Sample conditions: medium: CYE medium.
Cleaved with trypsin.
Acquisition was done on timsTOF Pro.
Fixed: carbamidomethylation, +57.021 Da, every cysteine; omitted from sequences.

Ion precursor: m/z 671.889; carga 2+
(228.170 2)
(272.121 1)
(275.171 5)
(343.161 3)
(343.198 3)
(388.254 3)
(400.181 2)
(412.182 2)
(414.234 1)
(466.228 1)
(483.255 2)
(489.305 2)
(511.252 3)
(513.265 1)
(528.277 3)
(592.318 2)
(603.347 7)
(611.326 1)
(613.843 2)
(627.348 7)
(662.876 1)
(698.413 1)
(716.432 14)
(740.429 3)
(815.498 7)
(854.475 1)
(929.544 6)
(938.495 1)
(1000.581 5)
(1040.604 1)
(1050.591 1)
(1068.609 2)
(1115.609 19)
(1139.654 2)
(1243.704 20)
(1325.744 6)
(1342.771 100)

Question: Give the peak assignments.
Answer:
p	1342.771
y(12)	1243.704
y(11)	1115.609
y(7)	716.432
y(8)	815.498
y(6)	603.347
b(6)	627.348
y(9)	929.544
y(3)	275.171
y(10)	1000.581
y(4)	388.254
b(3)	343.198
b(5)	528.277
b(5)-NH3	511.252
b(7)	740.429
b(11)	1139.654
b(10)	1068.609
y(5)	489.305
b(2)	228.170
y(12)-NH3 2+	613.843
internal DANV	400.181
b(8)	854.475
b(10)-H2O	1050.591
b(4)	414.234
b(9)-NH3	938.495
y(7)-H2O	698.413
p-H2O 2+	662.876

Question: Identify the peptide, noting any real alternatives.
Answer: VKDANVINTIAGK, probability 99%